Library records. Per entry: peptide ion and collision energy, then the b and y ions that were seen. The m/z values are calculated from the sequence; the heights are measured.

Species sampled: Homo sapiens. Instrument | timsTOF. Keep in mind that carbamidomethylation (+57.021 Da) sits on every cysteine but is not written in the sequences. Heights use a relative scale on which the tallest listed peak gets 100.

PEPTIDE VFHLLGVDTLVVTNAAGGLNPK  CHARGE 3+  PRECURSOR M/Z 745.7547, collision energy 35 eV
productMz=841.453, h=100, annotation=y9 | productMz=585.336, h=97, annotation=y6 | productMz=942.500, h=97, annotation=y10 | productMz=656.373, h=90, annotation=y7 | productMz=727.410, h=73, annotation=y8 | productMz=528.314, h=62, annotation=y5 | productMz=548.313, h=53, annotation=b10^2 | productMz=610.371, h=50, annotation=b5 |
productMz=597.848, h=46, annotation=b11^2 | productMz=1041.569, h=44, annotation=y11 | productMz=982.536, h=44, annotation=b9 | productMz=1095.620, h=36, annotation=b10 | productMz=358.208, h=35, annotation=y3 | productMz=697.906, h=35, annotation=b13^2 | productMz=667.393, h=34, annotation=b6 | productMz=766.461, h=29, annotation=b7 |
productMz=491.771, h=28, annotation=b9^2 | productMz=825.964, h=25, annotation=b16^2 | productMz=441.248, h=24, annotation=b8^2 | productMz=1394.804, h=24, annotation=b13 | productMz=521.288, h=24, annotation=y11^2 | productMz=735.402, h=24, annotation=y15^2 | productMz=627.364, h=23, annotation=y13^2 | productMz=471.754, h=22, annotation=y10^2 |
productMz=421.230, h=22, annotation=y9^2 | productMz=647.382, h=21, annotation=b12^2 | productMz=384.203, h=20, annotation=b3 | productMz=790.446, h=19, annotation=b15^2 | productMz=497.287, h=19, annotation=b4 | productMz=1194.688, h=18, annotation=b11 | productMz=244.166, h=18, annotation=y2 | productMz=881.488, h=17, annotation=b8 |
productMz=1140.637, h=15, annotation=y12 | productMz=939.528, h=14, annotation=b19^2 | productMz=996.549, h=11, annotation=b20^2 | productMz=1293.757, h=6, annotation=b12

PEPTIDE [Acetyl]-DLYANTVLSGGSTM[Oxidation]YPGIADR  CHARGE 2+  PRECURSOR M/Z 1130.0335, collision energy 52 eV
productMz=628.341, h=100, annotation=y6 | productMz=1076.526, h=90, annotation=b10 | productMz=791.405, h=53, annotation=y7 | productMz=290.146, h=44, annotation=y2 | productMz=361.183, h=25, annotation=y3 | productMz=619.272, h=15, annotation=b5 | productMz=1468.662, h=13, annotation=b14

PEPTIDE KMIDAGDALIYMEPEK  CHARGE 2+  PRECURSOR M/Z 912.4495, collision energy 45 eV
productMz=373.208, h=100, annotation=y3 | productMz=488.254, h=60, annotation=b4 | productMz=1265.608, h=39, annotation=y11 | productMz=1208.587, h=37, annotation=y10 | productMz=731.339, h=35, annotation=b7 | productMz=802.376, h=35, annotation=b8 | productMz=1028.544, h=33, annotation=b10 | productMz=373.227, h=31, annotation=b3 |
productMz=633.291, h=31, annotation=y5 | productMz=915.460, h=30, annotation=b9 | productMz=1451.672, h=27, annotation=y13 | productMz=502.251, h=26, annotation=y4 | productMz=909.439, h=25, annotation=y7 | productMz=796.355, h=22, annotation=y6 | productMz=559.291, h=12, annotation=b5 | productMz=1451.691, h=11, annotation=b13